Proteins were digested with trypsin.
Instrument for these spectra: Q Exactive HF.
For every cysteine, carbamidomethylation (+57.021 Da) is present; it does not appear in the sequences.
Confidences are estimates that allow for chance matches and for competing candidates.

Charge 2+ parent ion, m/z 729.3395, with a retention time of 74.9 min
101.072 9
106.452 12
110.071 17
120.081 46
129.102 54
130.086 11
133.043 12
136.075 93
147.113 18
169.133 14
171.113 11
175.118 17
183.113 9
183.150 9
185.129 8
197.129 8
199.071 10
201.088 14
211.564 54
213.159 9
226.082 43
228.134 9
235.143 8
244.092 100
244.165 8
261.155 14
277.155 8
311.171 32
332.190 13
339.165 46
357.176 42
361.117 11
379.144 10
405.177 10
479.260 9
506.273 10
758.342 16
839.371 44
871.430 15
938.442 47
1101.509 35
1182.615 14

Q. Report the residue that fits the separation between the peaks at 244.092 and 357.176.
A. Between the peaks lies a gap of 113.084, matching leucine or isoleucine (L/I), for which the residue mass is 113.084.

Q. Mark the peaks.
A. 120.081 (imm F), 129.102 (y_1-H2O), 130.086 (y_1-NH3), 133.043 (imm C(cam)), 136.075 (imm Y), 147.113 (y_1), 171.113 (internal VA), 201.088 (internal AE), 226.082 (b_2-H2O), 228.134 (internal NL), 244.092 (b_2), 261.155 (y_2), 277.155 (internal LY), 332.190 (y_3), 339.165 (b_3-H2O), 357.176 (b_3), 361.117 (internal AEC), 379.144 (internal CFA), 479.260 (y_4), 839.371 (y_7), 938.442 (y_8), 1101.509 (y_9)

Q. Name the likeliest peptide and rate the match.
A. ENLYVAECFANK
Posterior probability: 0.99

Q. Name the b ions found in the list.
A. b2 and b3.

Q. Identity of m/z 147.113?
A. At m/z 147.113: y_1, corresponding to the last residue (K), charge 1+.

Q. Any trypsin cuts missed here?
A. It has none.

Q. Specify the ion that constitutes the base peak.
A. The signal at m/z 244.092 is annotated b_2: the first 2 residues (EN), charge 1+.